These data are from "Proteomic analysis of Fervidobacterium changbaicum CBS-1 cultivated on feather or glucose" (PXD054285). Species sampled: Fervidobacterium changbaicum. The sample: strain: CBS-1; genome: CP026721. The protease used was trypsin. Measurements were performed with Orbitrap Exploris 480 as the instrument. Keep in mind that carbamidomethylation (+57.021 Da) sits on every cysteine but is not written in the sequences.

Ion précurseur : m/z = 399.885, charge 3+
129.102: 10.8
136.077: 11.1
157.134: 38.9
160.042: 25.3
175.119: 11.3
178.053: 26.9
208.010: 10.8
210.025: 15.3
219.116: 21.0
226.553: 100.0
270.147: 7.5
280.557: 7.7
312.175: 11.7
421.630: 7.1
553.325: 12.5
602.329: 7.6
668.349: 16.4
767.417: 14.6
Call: AIM(+15.99)VVDGAIHR, firm
Modifications: oxidation on M3
Molecular formula: C51H88N16O15S
Matched intensity: 30%
Interpreted peaks: {"a2": 157.134, "y1": 175.119, "y2": 312.175, "y5": 553.325, "y6": 668.349, "y7": 767.417}